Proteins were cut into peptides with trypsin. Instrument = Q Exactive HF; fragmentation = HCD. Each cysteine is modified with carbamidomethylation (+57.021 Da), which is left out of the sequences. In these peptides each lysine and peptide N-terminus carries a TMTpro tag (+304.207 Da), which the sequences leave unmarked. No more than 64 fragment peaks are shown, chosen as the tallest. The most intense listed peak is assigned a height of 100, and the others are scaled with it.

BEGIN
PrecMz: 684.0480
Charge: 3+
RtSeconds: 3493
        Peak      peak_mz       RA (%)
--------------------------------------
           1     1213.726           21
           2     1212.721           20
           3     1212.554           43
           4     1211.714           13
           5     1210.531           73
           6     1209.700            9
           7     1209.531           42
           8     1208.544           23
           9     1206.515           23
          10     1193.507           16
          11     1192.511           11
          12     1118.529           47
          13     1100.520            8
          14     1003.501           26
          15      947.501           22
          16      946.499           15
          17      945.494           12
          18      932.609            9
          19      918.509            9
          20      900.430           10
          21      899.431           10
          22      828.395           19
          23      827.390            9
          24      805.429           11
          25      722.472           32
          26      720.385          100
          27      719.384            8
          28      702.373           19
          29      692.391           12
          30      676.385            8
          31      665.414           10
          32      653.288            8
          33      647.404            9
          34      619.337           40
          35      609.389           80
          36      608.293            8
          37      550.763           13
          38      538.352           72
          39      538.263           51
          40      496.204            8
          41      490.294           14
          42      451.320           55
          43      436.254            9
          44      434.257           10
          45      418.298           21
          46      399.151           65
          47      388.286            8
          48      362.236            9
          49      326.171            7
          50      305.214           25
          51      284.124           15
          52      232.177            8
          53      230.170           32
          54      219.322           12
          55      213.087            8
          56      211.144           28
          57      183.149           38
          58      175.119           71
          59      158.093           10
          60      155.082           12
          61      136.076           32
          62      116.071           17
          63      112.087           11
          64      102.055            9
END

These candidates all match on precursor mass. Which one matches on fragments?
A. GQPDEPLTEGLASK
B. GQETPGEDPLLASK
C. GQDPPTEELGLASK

Option B, GQETPGEDPLLASK. Matches among the b and y ions: 7 for A, 11 for B and 7 for C.

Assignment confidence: 0.99
Matched peaks:
451.32 → y1
538.35 → y2
609.39 → y3
722.47 → y4
932.61 → y6
362.24 → b1
490.29 → b2
619.34 → b3
720.39 → b4
1003.50 → b7
1118.53 → b8
702.37 → b4-18
1100.52 → b8-18
692.39 → a4
284.12 → int(PGE)
326.17 → int(DPL)
399.15 → int(PGED)
496.20 → int(PGEDP)
102.06 → E immonium
305.21 → tag ion